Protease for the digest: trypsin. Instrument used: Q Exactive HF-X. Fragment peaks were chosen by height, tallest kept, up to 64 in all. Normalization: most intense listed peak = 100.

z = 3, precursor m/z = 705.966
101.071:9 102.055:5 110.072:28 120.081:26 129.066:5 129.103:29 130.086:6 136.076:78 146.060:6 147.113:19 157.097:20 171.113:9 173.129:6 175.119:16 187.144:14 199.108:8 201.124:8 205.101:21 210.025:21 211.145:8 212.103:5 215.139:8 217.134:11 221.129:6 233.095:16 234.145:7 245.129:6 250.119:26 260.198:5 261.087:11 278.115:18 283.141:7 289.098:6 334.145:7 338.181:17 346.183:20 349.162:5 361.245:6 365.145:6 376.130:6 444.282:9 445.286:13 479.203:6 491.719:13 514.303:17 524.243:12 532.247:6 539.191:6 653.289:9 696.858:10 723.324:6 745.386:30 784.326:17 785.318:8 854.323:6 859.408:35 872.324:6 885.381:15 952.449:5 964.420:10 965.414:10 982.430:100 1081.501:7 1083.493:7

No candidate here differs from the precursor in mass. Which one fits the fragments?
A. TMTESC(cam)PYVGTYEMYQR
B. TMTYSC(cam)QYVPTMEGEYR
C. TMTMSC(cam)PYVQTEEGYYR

Best fit: B
Number of matched b and y ions: 3 for A, 12 for B and 4 for C.

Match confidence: 0.99
Annotated peaks: 101.071 (imm. Q), 102.055 (imm. E), 136.076 (imm. Y), 171.113 (int(PT-CO)), 175.119 (y1+), 199.108 (int(PT)), 205.101 (a2+), 233.095 (b2+), 289.098 (int(C(cam)Q)), 334.145 (b3+), 338.181 (y2+), 376.130 (int(SC(cam)Q)), 479.203 (b4-H2O+), 491.719 (y8++), 524.243 (y4+), 532.247 (y9-H2O++), 539.191 (int(YSC(cam)Q)), 653.289 (y5+), 784.326 (y6+), 854.323 (b7-H2O+), 872.324 (b7+), 885.381 (y7+), 964.420 (y8-H2O+), 965.414 (y8-NH3+), 982.430 (y8+), 1081.501 (y9+)